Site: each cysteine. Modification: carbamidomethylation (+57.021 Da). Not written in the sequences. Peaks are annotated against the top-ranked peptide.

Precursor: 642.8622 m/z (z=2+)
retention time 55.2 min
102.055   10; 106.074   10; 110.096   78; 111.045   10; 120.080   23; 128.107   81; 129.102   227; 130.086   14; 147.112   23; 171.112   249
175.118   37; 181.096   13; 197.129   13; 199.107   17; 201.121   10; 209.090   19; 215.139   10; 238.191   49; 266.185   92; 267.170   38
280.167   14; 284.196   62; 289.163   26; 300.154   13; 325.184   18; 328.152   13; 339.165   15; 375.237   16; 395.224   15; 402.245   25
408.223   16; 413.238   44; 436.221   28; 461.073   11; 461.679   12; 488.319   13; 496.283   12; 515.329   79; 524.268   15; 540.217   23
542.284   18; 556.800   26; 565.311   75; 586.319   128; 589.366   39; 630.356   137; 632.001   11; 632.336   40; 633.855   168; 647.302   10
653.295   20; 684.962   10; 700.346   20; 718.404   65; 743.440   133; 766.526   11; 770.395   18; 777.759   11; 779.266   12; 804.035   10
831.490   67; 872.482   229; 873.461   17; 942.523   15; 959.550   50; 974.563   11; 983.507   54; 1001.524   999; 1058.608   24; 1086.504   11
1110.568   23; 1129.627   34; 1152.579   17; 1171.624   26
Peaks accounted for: 175.12 y1; 289.16 y2; 402.25 y3; 515.33 y4; 630.36 y5; 743.44 y6; 872.48 y7; 1001.52 y8; 1129.63 y9; 565.31 y9 2+; 284.20 b2; 413.24 b3; 542.28 b4; 770.40 b6; 983.51 y8-H2O; 556.80 y9-NH3 2+; 266.19 b2-H2O; 267.17 b2-NH3; 395.22 b3-H2O; 524.27 b4-H2O; 128.11 a1; 633.86 prec-H2O 2+; 102.06 immonium E
Likeliest peptide: (ac)-LKEEIDLLNR
Confidence in the match: secure
Competing matches: none
Chemical formula: C56H97N15O19; Monoisotopic mass: 1283.7085 Da; Bond coverage: 9 of 9; Neutral mass: 1283.710 Da; Order not shown by the fragments: none

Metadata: The sample was sourced from Homo sapiens. Proteolysis was carried out with trypsin. Note that fragmentation was by HCD.